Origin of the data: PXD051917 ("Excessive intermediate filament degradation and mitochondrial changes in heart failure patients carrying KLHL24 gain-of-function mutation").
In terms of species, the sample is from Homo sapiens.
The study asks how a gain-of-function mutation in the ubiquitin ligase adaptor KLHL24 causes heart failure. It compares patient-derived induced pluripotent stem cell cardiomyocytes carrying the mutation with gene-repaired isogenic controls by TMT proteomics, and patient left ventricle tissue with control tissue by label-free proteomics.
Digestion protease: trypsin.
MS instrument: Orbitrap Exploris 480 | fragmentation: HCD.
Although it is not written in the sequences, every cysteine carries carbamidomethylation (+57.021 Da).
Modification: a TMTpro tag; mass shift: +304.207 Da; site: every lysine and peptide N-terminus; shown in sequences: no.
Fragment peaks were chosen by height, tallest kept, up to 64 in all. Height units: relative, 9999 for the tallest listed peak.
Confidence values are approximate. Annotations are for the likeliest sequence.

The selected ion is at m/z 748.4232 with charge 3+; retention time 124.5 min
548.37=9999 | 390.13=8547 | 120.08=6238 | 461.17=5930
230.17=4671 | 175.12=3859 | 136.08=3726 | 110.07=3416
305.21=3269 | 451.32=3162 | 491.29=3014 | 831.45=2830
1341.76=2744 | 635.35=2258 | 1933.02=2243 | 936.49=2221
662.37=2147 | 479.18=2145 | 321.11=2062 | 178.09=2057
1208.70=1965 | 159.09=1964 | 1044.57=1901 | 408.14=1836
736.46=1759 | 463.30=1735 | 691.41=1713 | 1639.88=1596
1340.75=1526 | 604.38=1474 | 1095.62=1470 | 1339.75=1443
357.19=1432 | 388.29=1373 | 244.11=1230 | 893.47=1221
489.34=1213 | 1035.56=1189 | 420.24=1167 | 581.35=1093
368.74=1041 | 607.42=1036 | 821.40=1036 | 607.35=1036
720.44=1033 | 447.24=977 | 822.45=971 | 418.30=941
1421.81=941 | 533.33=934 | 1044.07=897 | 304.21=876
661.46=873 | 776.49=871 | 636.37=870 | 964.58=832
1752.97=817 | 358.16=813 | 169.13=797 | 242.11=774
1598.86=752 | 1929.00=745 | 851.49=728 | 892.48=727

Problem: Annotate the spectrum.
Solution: [(175.12, "y1 +R"), (607.42, "y2 +K"), (304.21, "y2++"), (736.46, "y3 +E"), (368.74, "y3++"), (851.49, "y4 +D"), (964.58, "y5 +L"), (1095.62, "y6 +M"), (1208.70, "y7 +L"), (1421.81, "y9 +NV"), (1639.88, "y11 +SM"), (1752.97, "y12 +L"), (491.29, "b1 +W"), (604.38, "b2 +L"), (691.41, "b3 +S"), (822.45, "b4 +M"), (936.49, "b5 +N"), (1035.56, "b6 +V"), (463.30, "a1"), (358.16, "LDE internal"), (159.09, "Imm-W"), (305.21, "whole tag")]

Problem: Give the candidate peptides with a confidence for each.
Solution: WLSMNVLMLDEKR
Match confidence: very strong, 99%

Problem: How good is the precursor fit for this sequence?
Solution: With a calculated m/z of 748.4227, the error comes to +0.6 ppm.

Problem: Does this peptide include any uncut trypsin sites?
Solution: It contains 1, located after K12.

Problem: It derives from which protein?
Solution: Glycine amidinotransferase, mitochondrial (GATM, P50440), residues 357 to 369.